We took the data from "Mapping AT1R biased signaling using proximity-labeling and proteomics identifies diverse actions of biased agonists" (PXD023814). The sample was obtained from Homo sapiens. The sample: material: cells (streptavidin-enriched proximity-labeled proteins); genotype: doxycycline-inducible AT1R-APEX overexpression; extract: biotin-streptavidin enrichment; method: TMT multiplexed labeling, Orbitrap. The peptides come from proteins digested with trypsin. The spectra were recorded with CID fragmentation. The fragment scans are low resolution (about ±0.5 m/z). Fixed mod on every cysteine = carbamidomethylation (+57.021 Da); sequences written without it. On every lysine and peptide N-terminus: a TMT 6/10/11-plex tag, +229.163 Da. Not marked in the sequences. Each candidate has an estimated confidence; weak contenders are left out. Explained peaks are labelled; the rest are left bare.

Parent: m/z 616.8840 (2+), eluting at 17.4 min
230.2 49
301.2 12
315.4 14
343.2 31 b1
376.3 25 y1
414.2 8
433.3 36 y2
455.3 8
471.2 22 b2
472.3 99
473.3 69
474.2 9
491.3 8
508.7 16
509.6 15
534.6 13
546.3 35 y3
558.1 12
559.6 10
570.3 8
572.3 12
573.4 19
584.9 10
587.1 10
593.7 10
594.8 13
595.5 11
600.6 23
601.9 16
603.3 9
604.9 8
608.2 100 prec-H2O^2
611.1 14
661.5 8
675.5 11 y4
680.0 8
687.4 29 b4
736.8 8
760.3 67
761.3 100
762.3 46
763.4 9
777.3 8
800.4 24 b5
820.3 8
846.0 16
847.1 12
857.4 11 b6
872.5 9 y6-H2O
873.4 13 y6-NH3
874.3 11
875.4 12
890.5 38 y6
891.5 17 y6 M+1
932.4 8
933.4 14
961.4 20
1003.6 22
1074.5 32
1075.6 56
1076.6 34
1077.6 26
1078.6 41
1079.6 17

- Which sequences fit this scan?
  LQSEIGK
How sure: very strong, 99%

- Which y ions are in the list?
  y1, y2, y3, y4 and y6.

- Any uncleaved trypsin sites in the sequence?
  It has none.

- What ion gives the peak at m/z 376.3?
  The ion at m/z 376.3 is y1, corresponding to the last residue (K), charge 1+.